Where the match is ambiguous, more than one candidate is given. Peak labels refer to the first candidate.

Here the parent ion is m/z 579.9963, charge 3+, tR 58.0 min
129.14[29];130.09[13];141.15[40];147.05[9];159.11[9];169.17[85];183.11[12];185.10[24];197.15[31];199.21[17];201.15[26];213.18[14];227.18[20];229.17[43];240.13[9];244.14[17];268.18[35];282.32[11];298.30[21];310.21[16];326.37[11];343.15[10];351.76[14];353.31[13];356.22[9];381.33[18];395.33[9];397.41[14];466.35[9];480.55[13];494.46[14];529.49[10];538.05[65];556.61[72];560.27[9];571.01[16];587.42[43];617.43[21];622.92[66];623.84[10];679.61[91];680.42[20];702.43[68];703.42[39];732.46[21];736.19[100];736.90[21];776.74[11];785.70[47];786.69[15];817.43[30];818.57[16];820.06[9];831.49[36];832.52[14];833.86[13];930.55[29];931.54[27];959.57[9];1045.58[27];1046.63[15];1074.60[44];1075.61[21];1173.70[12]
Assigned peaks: {"y13++": 736.19, "y12++": 679.61, "b2+": 169.17, "y15+++": 556.61, "y11++": 622.92, "y9++": 538.05, "y14++": 785.70, "y9+": 1074.60, "y10++": 587.42, "a2+": 141.15, "y7+": 831.49, "b3+": 268.18, "y1-H2O+": 129.14, "y5+": 617.43, "y6+": 732.46, "y9+ isotope": 1075.61, "b4+": 381.33, "b5+": 494.46, "y7+ isotope": 832.52, "y8++": 480.55, "y10+": 1173.70, "y1+": 147.05, "y8+": 959.57, "a5+": 466.35, "a3+": 240.13}
Likeliest peptide: APVILAVN[Deamidated]KVDNVQEK
Certainty: 98%
Modifications: deamidation on N8; Molecular formula: C77H132N20O25; Precursor mass error: -0.1 ppm; Share of listed intensity explained: 55%; Bond coverage: 12 of 15; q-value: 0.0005; Precursor neutral mass: 1736.967 Da; Order taken from the database: N12-E15

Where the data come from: Proteins were subjected to digestion with trypsin. Instrument: Orbitrap Fusion (fragmentation by HCD). Fragment tolerance: 0.5 m/z.